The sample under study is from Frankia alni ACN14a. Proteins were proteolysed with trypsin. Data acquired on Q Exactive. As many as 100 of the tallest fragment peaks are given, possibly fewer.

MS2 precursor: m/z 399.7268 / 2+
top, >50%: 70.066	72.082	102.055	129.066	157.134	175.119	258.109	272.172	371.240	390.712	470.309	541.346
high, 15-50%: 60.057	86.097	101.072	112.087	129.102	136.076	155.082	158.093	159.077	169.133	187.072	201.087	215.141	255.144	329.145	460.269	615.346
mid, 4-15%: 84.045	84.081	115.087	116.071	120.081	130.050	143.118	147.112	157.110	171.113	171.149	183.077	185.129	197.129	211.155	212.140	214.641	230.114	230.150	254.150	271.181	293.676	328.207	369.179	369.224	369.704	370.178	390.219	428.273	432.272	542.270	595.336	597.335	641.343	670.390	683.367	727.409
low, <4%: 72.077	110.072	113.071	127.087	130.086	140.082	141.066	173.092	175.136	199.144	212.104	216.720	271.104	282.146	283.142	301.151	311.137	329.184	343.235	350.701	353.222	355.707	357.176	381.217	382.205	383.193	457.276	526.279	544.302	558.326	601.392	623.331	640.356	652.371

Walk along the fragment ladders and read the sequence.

A neutral mass of 797.439 Da follows from the precursor at m/z 399.7268 with charge 2+.

Take water plus a proton (19.018) as the start and read the y series from the C-terminus:
y1 175.119: +156.101 = R
y2 272.172: +97.053 = P
y3 371.240: +99.068 = V
y4 470.309: +99.069 = V
y5 541.346: +71.037 = A
y6 670.390: +129.044 = E
y7 727.409: +57.019 = G
How far from the last y ion to MH+? 71.04 = A

From a start of one proton (1.007), the b ions read from the N-terminal end:
b? 129.066: +128.059 = perhaps Q, or A + G (order unknown)
b? 258.109: +129.043 = E
b? 329.145: +71.036 = A

Result: AGEAVVPR, 797.440 Da (calculated).

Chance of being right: 99%
Peak labels: 70.066 is immonium P, 72.082 is immonium V, 84.045 is immonium E-H2O, 101.072 is a2, 102.055 is immonium E, 112.087 is immonium R-NH3, 129.066 is b2, 143.118 is AV-CO internal, 157.110 is y1-H2O, 158.093 is y1-NH3, 159.077 is GE-CO internal, 169.133 is VP-CO internal, 171.113 is AV internal, 171.149 is VV-CO internal, 173.092 is EA-CO internal, 175.119 is y1, 183.077 is EA-H2O internal, 187.072 is GE internal, 197.129 is VP internal, 199.144 is VV internal, 201.087 is EA internal, 230.114 is a3, 255.144 is y2-NH3, 258.109 is b3, 272.172 is y2, 301.151 is a4, 311.137 is b4-H2O, 329.145 is b4, 357.176 is GEAV internal, 371.240 is y3, 470.309 is y4, 541.346 is y5, 670.390 is y6, 727.409 is y7
Probable second peptide in the scan: ALGTGGPVK (2+, m/z 400.24): 147.112 is y1, 185.129 is b2, 343.235 is y3, 457.276 is y5, 558.326 is y6, 615.346 is y7